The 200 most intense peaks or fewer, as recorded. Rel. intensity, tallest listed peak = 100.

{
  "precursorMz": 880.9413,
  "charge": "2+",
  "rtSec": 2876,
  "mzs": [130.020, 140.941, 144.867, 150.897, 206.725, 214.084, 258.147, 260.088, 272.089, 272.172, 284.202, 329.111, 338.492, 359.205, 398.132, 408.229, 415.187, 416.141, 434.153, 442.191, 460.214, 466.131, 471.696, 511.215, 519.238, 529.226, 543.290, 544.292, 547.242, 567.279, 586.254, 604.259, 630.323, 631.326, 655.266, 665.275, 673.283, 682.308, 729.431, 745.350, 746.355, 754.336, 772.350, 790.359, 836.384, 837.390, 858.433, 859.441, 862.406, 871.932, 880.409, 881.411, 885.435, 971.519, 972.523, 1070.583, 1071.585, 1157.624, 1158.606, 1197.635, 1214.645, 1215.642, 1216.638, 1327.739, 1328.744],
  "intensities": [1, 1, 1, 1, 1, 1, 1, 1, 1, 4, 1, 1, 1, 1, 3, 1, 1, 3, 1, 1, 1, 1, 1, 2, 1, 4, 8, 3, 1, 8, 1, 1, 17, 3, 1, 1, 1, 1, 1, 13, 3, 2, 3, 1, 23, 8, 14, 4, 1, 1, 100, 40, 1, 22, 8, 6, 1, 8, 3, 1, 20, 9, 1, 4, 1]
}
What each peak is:
y2: 272.172
y3: 359.205
y5: 543.290
y6: 630.323
y7: 745.350
y8: 858.433
y9: 971.519
y10: 1070.583
y11: 1157.624
y12: 1214.645
y13: 1327.739
b5: 434.153
b6: 547.242
b7: 604.259
b9: 790.359
b3-H2O: 272.089
b4-H2O: 329.111
b5-H2O: 416.141
b6-H2O: 529.226
b7-H2O: 586.254
b8-H2O: 673.283
b9-H2O: 772.350
b10-H2O: 885.435
precursor-H2O^2: 871.932
internal-GSL: 258.147
internal-SDG: 260.088
y5 13C: 544.292
y6 13C: 631.326
y7 13C: 746.355
y8 13C: 859.441
y9 13C: 972.523
y10 13C: 1071.585
y12 13C: 1215.642
y12 13C2: 1216.638
y13 13C: 1328.744
Assignment: SSDGSLGSVLLDSPSSPR - very high
Mods: none
Intensity explained: 45%
Organism: Homo sapiens
Precursor neutral mass: 1759.868 Da

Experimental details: Sample from Homo sapiens. Tandem mass spectra were obtained by HCD.